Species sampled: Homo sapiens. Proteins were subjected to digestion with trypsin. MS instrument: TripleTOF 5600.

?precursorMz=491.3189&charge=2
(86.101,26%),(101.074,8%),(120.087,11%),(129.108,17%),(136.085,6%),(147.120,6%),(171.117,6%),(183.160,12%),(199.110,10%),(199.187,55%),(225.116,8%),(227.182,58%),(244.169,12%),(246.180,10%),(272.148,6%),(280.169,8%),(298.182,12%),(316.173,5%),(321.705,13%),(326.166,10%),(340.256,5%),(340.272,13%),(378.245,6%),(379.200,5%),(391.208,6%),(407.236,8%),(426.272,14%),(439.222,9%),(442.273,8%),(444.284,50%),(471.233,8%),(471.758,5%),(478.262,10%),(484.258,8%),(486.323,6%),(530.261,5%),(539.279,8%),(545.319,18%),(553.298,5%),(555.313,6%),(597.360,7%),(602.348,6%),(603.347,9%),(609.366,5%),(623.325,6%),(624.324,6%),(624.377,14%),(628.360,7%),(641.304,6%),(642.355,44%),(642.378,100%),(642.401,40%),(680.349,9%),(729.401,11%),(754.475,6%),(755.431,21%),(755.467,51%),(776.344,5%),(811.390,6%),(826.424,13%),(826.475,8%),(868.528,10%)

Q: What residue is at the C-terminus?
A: That is lysine (K).

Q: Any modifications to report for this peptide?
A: Negative.

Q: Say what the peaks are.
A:
| m/z | ion |
|---|---|
| 246.180 | y2+ +VK |
| 444.284 | y4+ +PT |
| 545.319 | y5+ +T |
| 642.378 | y6+ +P |
| 755.467 | y7+ +L |
| 868.528 | y8+ +L |
| 340.256 | b3+ +LLL |
| 426.272 | y4-H2O+ |
| 624.377 | y6-H2O+ |

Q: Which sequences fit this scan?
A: {"LLLPTPTVK": "99%"}

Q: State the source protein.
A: Cell division cycle and apoptosis regulator protein 1 (CCAR1, Q8IX12), residues 1004 to 1012.

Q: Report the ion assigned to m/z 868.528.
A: m/z 868.528, ion y8+, the last 8 residues (LLPTPTVK), charge 1+.

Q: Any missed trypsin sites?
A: No.